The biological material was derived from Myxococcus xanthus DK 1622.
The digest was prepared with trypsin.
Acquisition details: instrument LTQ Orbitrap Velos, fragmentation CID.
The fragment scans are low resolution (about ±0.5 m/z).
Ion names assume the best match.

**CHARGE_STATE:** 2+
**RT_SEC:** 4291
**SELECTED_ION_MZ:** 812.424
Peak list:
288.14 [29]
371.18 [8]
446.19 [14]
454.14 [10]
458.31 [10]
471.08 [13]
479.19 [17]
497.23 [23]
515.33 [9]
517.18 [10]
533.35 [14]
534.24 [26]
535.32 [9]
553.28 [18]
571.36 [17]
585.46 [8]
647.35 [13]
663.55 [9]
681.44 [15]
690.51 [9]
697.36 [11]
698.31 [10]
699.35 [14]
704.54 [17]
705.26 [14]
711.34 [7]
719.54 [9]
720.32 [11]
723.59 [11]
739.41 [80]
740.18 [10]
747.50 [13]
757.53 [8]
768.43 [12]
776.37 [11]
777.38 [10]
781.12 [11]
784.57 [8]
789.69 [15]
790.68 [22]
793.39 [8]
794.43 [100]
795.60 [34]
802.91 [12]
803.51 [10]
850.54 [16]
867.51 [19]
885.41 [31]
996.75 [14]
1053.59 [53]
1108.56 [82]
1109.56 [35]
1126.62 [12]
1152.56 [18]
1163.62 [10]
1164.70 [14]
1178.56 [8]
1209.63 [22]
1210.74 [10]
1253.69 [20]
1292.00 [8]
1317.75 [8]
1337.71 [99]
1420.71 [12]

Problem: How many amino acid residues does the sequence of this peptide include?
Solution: Length: 15 residues.

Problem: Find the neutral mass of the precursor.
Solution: Mass (neutral) 1622.833 Da, computed as (m/z − 1.00728) × 2.

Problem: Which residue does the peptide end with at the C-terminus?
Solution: Lysine (K).

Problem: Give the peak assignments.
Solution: 446.19 is y4 | 739.41 is y7 | 867.51 is y8 | 1053.59 is y10 | 1152.56 is y11 | 1253.69 is y12 | 720.32 is y13^2 | 371.18 is b3 | 571.36 is b5 | 885.41 is b8 | 1178.56 is b11 | 1420.71 is b13 | 711.34 is y13-18^2 | 454.14 is b4-18 | 553.28 is b5-18 | 803.51 is precursor-18^2

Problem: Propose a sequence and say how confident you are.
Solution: {"SPWTVGEQPPVLEGK": "99%"}

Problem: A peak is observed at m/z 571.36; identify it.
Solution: The signal at m/z 571.36 is annotated b5: the first 5 residues (SPWTV), charge 1+.

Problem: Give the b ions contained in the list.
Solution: b3, b5, b8, b11 and b13.

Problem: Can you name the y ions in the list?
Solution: y4, y7, y8, y10, y11, y12 and y13.